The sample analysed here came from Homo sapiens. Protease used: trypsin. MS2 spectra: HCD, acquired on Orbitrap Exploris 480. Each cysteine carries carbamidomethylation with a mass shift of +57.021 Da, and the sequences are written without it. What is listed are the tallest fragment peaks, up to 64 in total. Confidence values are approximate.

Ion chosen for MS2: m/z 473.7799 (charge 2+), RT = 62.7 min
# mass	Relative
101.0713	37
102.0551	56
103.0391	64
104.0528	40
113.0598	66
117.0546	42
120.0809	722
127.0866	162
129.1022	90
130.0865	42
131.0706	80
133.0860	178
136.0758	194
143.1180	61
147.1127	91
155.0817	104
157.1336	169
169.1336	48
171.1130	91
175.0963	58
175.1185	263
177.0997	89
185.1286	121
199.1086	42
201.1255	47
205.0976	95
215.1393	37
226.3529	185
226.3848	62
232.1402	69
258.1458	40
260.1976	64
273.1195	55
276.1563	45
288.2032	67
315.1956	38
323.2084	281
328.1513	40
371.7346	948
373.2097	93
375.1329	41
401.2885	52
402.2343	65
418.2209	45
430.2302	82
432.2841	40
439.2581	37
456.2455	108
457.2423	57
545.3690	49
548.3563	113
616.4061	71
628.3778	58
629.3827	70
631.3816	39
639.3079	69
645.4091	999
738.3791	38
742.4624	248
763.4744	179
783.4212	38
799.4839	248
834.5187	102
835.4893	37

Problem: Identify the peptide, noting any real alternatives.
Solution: FGPPFLIR
Chance of being right: 0.99
Close rivals: n/a

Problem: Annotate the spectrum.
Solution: y5 at 645.4091; y6^2+ at 371.7346; immonium F at 120.0809; y5^2+ at 323.2084; y1 at 175.1185; y6 at 742.4624; y7 at 799.4839; internal GP-CO at 127.0866; y4 at 548.3563; internal GP at 155.0817; b2 at 205.0976; a2 at 177.0997; y2 at 288.2032; y5-NH3 at 628.3778; y3 at 401.2885

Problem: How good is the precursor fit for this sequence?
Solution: The calculated m/z is 473.7791, so the error is +1.7 ppm.

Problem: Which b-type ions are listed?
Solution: b2.